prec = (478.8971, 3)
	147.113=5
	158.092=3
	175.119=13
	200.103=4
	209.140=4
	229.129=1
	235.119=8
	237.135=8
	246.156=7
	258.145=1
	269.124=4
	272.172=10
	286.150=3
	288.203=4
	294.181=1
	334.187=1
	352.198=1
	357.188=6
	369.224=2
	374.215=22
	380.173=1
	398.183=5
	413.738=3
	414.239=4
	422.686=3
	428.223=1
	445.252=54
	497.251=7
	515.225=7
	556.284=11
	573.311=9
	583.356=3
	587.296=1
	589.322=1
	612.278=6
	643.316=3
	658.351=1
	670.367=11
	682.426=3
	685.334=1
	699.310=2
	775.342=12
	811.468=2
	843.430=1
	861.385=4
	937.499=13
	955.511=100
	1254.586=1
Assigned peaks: {"y_4": 445.252, "y_3": 374.215, "y_1": 175.119, "b_6": 775.342, "y_5-NH3": 556.284, "y_5": 573.311, "HV internal": 237.135, "PH internal": 235.119, "b_4": 497.251, "y_2": 246.156, "HVYD internal": 515.225, "y_3-NH3": 357.188, "PHVYD internal": 612.278, "b_3": 398.183, "HV-CO internal": 209.140, "QA internal": 200.103, "y_1-NH3": 158.092, "b_7-H2O(2+)": 422.686, "y_6-NH3": 643.316, "PHVYDS internal": 699.310, "b_3-H2O": 380.173, "y_11-NH3": 1254.586, "y_4-NH3": 428.223, "PHV internal": 334.187, "y_2-NH3": 229.129}
What it could be:
1. YPHVYDSQAQAR (confidence 99%)
Modified residues: none; Chemical formula: C63H91N19O20; Mass error: +0.5 ppm; Backbone bonds with an ion: 8 of 11; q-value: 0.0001; Protein: Activating signal cointegrator 1 complex subunit 3 (Ascc3, E9PZJ8); Species: Mus musculus; Neutral mass: 1433.669 Da

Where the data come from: Biological source: Mus musculus. The sample: material: RNA pull-down eluate from differentiated neuronal cell lysate; extract: desthiobiotinylated RNA affinity purification. The digest was prepared with trypsin. Spectra from Q Exactive HF. Multiply charged fragments may be listed at their singly charged m/z, since the data were charge-deconvoluted.